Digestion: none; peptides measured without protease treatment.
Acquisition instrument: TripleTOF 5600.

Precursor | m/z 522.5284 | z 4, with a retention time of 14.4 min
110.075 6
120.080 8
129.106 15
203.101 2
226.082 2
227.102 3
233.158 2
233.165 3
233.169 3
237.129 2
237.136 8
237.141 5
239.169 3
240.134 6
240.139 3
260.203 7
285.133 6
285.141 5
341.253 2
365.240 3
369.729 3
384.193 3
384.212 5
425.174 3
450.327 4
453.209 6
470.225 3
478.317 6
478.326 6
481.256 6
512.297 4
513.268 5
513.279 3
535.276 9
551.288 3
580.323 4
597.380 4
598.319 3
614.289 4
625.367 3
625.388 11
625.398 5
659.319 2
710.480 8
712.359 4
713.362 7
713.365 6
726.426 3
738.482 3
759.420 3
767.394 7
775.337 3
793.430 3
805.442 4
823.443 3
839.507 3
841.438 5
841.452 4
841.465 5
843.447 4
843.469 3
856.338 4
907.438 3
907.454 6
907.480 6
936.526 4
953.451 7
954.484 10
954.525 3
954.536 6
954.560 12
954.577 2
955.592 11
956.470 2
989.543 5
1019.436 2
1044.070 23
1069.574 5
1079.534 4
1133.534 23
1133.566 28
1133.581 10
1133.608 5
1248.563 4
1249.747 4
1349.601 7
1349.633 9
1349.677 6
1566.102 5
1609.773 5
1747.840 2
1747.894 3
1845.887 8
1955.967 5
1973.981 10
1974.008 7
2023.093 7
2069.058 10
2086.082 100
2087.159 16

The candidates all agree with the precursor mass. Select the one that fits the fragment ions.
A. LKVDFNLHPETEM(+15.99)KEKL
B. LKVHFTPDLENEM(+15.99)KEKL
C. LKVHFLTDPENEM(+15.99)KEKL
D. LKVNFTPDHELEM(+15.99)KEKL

Result: C, LKVHFLTDPENEM(+15.99)KEKL. b and y ion matches: 7 for A, 12 for B, 18 for C and 7 for D.

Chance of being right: 0.99
Peak identities: [(120.080, "imm F"), (260.203, "y2"), (341.253, "b3"), (369.729, "b6^2+"), (478.317, "b4"), (512.297, "KVHF internal"), (597.380, "a5"), (625.388, "b5"), (710.480, "a6"), (712.359, "b12^2+"), (738.482, "b6"), (793.430, "y6"), (839.507, "b7"), (841.438, "b14-17^2+"), (843.447, "y7-64"), (907.454, "y7"), (936.526, "b8-18"), (954.536, "b8"), (1019.436, "y8-17"), (1133.566, "y9"), (1248.563, "y10"), (1349.633, "y11"), (1609.773, "y13"), (1845.887, "y15"), (1955.967, "b16"), (1974.008, "y16")]